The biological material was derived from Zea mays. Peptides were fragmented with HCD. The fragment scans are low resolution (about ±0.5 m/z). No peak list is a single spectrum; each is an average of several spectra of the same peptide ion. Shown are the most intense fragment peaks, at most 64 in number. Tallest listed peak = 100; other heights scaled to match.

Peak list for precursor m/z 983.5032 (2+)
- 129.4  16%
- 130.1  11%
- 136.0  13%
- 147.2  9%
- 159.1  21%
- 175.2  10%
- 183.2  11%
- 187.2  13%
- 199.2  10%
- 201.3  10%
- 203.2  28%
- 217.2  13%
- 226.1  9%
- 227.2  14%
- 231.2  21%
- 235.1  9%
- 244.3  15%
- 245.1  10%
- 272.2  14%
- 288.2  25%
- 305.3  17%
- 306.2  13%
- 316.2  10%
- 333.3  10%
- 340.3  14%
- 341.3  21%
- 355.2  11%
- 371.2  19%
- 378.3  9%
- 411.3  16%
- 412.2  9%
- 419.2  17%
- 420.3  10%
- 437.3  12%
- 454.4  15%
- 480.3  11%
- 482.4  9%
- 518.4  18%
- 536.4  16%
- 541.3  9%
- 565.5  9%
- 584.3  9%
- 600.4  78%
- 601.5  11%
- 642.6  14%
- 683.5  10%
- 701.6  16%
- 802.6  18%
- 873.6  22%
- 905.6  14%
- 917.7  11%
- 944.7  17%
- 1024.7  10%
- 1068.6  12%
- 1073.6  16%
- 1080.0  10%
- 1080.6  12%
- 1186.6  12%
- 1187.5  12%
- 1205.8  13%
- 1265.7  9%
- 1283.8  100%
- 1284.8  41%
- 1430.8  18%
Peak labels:
  147.2 y1
  600.4 y5
  701.6 y6
  802.6 y7
  873.6 y8
  944.7 y9
  1073.6 y10
  1186.6 y11
  1283.8 y12
  642.6 y12²⁺
  1430.8 y13
  231.2 b2
  378.3 b3
  536.4 b5
  1265.7 b12
  518.4 b5-H2O
  203.2 a2
  437.3 a4
  683.5 b6 or y6-H2O
  601.5 y5 M+1
  1284.8 y12 M+1
Peptide matches:
1) MVFSAFPLEAATTPQDIK | 99%
Chemical formula: C90H140N20O27S; Intensity explained: 47%